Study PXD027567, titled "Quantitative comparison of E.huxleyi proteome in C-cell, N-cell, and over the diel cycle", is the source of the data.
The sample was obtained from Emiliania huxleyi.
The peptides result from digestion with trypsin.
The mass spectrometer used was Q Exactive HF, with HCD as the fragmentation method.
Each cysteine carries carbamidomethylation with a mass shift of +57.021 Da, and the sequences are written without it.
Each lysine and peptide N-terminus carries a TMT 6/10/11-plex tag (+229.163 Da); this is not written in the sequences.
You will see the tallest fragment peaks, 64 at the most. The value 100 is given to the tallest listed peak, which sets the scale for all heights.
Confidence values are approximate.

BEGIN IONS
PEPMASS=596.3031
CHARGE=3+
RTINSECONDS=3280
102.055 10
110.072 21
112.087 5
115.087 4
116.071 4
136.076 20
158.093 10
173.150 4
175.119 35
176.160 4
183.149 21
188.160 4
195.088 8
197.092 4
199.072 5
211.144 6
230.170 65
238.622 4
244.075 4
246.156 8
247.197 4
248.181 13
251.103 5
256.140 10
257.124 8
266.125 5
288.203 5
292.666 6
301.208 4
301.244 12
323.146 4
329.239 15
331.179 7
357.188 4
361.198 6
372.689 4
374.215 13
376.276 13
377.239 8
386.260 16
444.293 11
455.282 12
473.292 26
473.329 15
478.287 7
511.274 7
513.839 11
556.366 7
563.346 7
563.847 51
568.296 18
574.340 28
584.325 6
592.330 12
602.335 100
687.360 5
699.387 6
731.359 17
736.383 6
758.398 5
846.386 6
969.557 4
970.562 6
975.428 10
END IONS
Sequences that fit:
* VGSEPIEDYGHQAR 0.99
Chemical formula: C74[13C]4H120N21[15N]O26 | Mass error: +1.5 ppm | Share of listed intensity explained: 66% | Bonds covered: 13 of 13 | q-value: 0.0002
Peak annotations: imm. E 102.055, imm. H 110.072, imm. R-NH3 112.087, imm. Y 136.076, y1-NH3 158.093, y1 175.119, int(PI-CO) 183.149, int(GH) 195.088, int(PI) 211.144, tag ion 230.170, y2 246.156, y4(2+) 256.140, int(HQ) 266.125, a1 301.244, int(GHQ) 323.146, b1 329.239, y3-NH3 357.188, y3 374.215, b2 386.260, b3-H2O 455.282, b3 473.292, y4 511.274, y5 568.296, a4 574.340, b4-H2O 584.325, b4 602.335, b5 699.387, y6 731.359, y7 846.386, y8 975.428